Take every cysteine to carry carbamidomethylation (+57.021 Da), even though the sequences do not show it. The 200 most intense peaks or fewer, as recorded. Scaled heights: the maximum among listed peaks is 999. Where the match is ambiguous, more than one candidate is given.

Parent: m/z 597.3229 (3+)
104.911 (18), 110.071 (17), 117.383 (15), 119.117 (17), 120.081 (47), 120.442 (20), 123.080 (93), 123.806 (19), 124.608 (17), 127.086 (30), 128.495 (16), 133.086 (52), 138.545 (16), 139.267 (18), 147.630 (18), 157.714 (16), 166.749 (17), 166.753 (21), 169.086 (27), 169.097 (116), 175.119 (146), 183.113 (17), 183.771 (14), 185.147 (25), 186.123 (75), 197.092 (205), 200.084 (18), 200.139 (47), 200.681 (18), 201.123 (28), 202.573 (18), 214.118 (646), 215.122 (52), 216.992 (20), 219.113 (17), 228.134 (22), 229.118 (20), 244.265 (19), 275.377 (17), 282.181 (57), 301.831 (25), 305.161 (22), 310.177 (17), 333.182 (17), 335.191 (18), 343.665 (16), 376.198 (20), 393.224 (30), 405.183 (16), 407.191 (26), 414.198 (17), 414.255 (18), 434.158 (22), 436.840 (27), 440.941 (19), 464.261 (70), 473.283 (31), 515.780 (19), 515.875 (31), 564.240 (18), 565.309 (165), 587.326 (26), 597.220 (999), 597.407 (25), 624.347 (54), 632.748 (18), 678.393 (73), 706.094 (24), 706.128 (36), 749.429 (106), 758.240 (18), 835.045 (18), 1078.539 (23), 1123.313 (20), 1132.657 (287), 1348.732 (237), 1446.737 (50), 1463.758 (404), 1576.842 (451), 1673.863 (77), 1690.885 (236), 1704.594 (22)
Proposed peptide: VNIDTDNRLAITAAFR
Match confidence: secure
Mods: none
Formula: C77H128N24O25
Calculated mass: 1788.9482 Da
Precursor error: -0.8 ppm
Bond coverage: 12 of 15
Protein match: Fructose-bisphosphate aldolase class 2 (fbaA, Q55664)
Position in protein: 274-289
Taxon: Synechocystis sp.
Neutral mass: 1788.947 Da
Matched peaks:
- 120.081: imm(F)
- 175.119: y1
- 186.123: a2
- 197.092: b2-NH3
- 200.139: internal NI-CO
- 201.123: internal ID-CO
- 214.118: b2
- 215.122: b2 13C
- 219.113: internal AF
- 228.134: internal NI
- 229.118: internal ID
- 305.161: y2-NH3
- 310.177: b3-NH3
- 376.198: y3-NH3
- 393.224: y3
- 464.261: y4
- 565.309: y5
- 624.347: y11++
- 678.393: y6
- 749.429: y7
- 1132.657: y10
- 1348.732: y12
- 1446.737: y13-NH3
- 1463.758: y13
- 1576.842: y14
- 1673.863: y15-NH3
- 1690.885: y15

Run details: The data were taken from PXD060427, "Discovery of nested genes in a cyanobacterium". Derived from Synechocystis sp. PCC 6803. Experimental condition: strain: PCC 6803; material: cells; genotype: wild type with plasmid pVZ322S expressing Chr1_116115-3xFLAG; treatment: bait: Chr1_116115-3xFLAG; time: 24 h after rhamnose induction; medium: CD medium (high-density cultivation); extract: anti-FLAG co-immunoprecipitation eluate. The peptides come from proteins digested with trypsin. Data acquired on Q Exactive HF. Note that fragments of known charge are reported as if singly charged.